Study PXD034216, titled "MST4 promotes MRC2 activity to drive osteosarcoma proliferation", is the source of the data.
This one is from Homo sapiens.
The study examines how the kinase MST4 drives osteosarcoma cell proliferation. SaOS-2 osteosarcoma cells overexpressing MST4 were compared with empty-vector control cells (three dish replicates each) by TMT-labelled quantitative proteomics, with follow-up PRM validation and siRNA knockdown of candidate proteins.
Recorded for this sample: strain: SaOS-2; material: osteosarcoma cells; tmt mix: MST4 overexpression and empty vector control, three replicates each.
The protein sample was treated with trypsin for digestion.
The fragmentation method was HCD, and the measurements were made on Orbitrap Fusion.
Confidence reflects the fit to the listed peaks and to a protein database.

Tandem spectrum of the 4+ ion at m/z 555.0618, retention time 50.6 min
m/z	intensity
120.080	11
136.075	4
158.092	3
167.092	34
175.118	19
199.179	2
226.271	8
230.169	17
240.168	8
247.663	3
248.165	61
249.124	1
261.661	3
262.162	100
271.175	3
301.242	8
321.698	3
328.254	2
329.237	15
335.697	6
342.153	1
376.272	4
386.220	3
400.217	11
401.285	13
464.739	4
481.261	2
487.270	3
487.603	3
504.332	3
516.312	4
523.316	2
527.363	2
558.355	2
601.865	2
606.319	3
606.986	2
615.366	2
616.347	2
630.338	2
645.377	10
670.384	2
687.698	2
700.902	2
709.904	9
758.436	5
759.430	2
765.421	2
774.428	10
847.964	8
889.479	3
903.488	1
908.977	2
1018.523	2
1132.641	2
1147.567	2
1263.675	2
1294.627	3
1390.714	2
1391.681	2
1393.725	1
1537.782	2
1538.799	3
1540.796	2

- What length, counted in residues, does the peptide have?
  14 residues in total.

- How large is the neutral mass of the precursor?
  Computed: 2216.218 Da. Method: (m/z − 1.00728) × 4.

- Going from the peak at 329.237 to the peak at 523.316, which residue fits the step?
  The residue matching the gap of 194.079 is histidine (H) with carbamidomethylation, residue mass 194.080.

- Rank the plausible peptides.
  1. [TMT6plex]-VH[Carbamidomethyl]FEESSK[TMT6plex]LEDLLR, very likely

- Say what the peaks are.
  175.12  y1
401.29  y3
516.31  y4
758.44  y6
558.36  y7++
601.87  y8++
645.38  y9++
709.90  y10++
774.43  y11++
847.96  y12++
630.34  y13+++
329.24  b1
523.32  b2
262.16  b2++
670.38  b3
335.70  b3++
400.22  b4++
464.74  b5++
487.27  b8+++
908.98  b11++
606.32  b11+++
158.09  y1-NH3
271.18  y2-NH3
700.90  y10-H2O++
765.42  y11-H2O++
301.24  a1
342.15  internal H[Carbamidomethyl]F
120.08  immonium F
230.17  intact tag
487.60  b8+++ M+1

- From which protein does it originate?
  X-ray repair cross-complementing protein 6 (XRCC6, P12956), residues 231 to 244.

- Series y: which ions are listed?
  y1, y3, y4, y6, y7, y8, y9, y10, y11, y12 and y13.